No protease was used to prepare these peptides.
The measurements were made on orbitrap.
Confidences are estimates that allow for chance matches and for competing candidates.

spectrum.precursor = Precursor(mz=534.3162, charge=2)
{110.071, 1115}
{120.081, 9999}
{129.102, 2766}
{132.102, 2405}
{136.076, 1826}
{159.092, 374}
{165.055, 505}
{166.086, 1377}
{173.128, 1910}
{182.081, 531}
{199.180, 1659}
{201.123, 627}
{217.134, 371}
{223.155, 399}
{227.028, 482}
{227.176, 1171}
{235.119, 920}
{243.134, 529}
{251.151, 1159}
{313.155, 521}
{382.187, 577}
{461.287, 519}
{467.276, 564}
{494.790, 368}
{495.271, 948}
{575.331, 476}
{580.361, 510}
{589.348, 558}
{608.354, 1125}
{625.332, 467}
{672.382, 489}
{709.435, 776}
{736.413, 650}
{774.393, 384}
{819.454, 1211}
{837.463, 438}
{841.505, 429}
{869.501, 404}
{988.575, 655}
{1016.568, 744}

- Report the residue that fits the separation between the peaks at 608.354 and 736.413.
  The gap amounts to 128.059; the matching residue is glutamine (Q) at residue mass 128.059.

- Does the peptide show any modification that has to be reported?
  No reportable modification.

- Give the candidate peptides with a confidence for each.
  FPHLLQTVL
Confidence: 99%
Not ruled out: none

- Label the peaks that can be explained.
  110.071	immonium H
120.081	immonium F
132.102	y1
173.128	int(TV-28)
199.180	int(LL-28)
201.123	int(TV)
217.134	a2
223.155	int(HL-28)
227.176	int(LL)
235.119	int(PH)
251.151	int(HL)
382.187	b3
461.287	int(PHLL)
467.276	a4
495.271	b4
580.361	a5
589.348	int(PHLLQ)
608.354	b5
736.413	b6
819.454	b7-18
837.463	b7

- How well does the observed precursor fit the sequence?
  From the calculated m/z, 534.3160, an error of +0.3 ppm follows.

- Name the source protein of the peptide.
  High affinity copper uptake protein 1 (SLC31A1, O15431), residues 130 to 138.

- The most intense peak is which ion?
  m/z 120.081: immonium F, the immonium ion of phenylalanine.